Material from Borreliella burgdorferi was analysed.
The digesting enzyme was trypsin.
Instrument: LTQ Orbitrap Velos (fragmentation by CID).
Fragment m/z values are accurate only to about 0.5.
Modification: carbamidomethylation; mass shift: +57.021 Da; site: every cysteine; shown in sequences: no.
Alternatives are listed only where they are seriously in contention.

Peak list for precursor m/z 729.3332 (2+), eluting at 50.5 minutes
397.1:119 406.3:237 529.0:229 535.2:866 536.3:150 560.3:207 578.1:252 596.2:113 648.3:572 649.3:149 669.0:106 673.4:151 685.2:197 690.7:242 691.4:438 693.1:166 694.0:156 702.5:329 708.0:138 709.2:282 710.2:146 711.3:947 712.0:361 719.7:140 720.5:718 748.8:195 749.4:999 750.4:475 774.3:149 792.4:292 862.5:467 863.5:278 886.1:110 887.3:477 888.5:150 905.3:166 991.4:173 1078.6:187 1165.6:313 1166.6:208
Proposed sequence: EYSSEITIESDGK
Confidence in the match: secure, 99%
Modified residues: none; Molecular formula: C61H96N14O27; Calculated monoisotopic mass: 1456.6569 Da; Precursor error: -3.5 ppm; Bonds covered: 8 of 12; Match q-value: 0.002; Protein match: Phosphocarrier protein HPr (ptsH, O51507); Neutral mass: 1456.652 Da
Annotated peaks: 406.3 is y4, 535.2 is y5, 648.3 is y6, 749.4 is y7, 862.5 is y8, 991.4 is y9, 1078.6 is y10, 1165.6 is y11, 596.2 is b5, 709.2 is b6, 578.1 is b5-H2O, 691.4 is b6-H2O, 792.4 is b7-H2O, 905.3 is b8-H2O, 720.5 is precursor-H2O++, 536.3 is y5 isotope, 649.3 is y6 isotope, 710.2 is b6 isotope, 750.4 is y7 isotope, 863.5 is y8 isotope, 1166.6 is y11 isotope